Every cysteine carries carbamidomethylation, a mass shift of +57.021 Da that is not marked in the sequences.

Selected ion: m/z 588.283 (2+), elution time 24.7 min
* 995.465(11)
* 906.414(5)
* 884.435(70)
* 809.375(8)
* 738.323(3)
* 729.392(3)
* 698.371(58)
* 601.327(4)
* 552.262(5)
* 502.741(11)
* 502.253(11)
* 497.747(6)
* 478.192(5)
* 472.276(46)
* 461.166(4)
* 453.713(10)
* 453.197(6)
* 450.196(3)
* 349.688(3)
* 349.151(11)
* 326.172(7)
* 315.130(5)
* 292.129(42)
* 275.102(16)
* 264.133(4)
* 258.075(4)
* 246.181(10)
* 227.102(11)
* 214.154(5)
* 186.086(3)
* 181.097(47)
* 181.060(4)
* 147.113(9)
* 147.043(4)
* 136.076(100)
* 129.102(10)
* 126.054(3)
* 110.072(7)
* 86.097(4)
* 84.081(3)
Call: YQGEPEPEVK - very strong
Mods: none; Calculated monoisotopic mass: 1174.5506 Da; Backbone bonds with an ion: 6 of 9; Measured neutral mass: 1174.551 Da; Residues whose order the peaks leave open: Y1-Q2, P5-E6, P7-E8
Ion assignments: 147.113 = y1, 246.181 = y2, 472.276 = y4, 698.371 = y6, 349.688 = y6^2+, 884.435 = y8, 292.129 = b2, 349.151 = b3, 478.192 = b4, 129.102 = y1-H2O, 995.465 = y9-NH3, 497.747 = y9-H2O^2+, 275.102 = b2-NH3, 461.166 = b4-NH3, 264.133 = a2, 450.196 = a4, 186.086 = internal-QG, 227.102 = internal-EP, 315.130 = internal-QGE, 326.172 = internal-PEV, 453.197 = internal-EPEP, 552.262 = internal-PEPEV, 84.081 = K-NH3 immonium, 136.076 = Y immonium

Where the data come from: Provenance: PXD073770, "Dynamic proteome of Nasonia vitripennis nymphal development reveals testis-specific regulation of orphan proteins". The biological source of the sample is Nasonia vitripennis. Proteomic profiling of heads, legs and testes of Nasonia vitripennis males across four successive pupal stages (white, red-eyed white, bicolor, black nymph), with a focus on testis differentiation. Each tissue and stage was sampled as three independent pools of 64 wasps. Cleavage enzyme: trypsin. The measurements were made on Q Exactive HF.